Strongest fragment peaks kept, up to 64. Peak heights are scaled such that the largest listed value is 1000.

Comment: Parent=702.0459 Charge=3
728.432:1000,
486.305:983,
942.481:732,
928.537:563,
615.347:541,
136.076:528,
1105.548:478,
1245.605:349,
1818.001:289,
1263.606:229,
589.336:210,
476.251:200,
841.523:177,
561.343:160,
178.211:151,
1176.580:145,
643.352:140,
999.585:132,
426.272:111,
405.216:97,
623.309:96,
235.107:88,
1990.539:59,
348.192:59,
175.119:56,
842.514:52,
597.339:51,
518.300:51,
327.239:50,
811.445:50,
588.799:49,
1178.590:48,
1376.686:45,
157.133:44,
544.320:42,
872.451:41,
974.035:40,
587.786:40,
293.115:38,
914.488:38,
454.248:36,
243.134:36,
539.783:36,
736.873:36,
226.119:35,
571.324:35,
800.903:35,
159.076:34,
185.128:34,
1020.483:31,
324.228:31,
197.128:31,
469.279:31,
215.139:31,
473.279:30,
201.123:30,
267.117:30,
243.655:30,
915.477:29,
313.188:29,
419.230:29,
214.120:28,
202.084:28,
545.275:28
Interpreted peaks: 136.076 [imm. Y]; 159.076 [b2]; 175.119 [y1]; 197.128 [LT-H2O internal]; 201.123 [SL internal]; 215.139 [LT internal]; 235.107 [YA internal]; 243.134 [LE internal]; 243.655 [y4 2+]; 469.279 [y4-NH3]; 486.305 [y4]; 588.799 [b11 2+]; 597.339 [y5-H2O]; 615.347 [y5]; 623.309 [b12-H2O 2+]; 643.352 [b6]; 728.432 [y6]; 736.873 [b14-NH3 2+]; 800.903 [b15-H2O 2+]; 811.445 [b8]; 841.523 [y7]; 914.488 [a9]; 928.537 [y8]; 942.481 [b9]; 999.585 [y9]; 1105.548 [b10]; 1176.580 [b11]; 1245.605 [b12-H2O]; 1263.606 [b12]; 1376.686 [b13]; 1818.001 [y16]
ID: ASQSLRPAMYASLLEPLTR, 0.99
Modifications: none
Molecular formula: C92H154N26O28S
Intensity explained: 78%
Source protein: Importin-11 isoform X1 (LOC113503327, A0A7E5WLI0)
Protein's organism: Trichoplusia ni
Observed mass: 2103.116 Da

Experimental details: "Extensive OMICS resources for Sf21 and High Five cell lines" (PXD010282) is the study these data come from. Organisms in this study: Spodoptera frugiperda and Trichoplusia ni. Recorded for this sample: strain: High Five; material: cells; extract: tryptic peptides, high pH reversed-phase prefractionated; method: MaxQuant Andromeda peak list, HCD FTMS. Peptides were produced with trypsin as the protease. Fragment m/z values are singly charged equivalents where a charge could be assigned, and as recorded otherwise.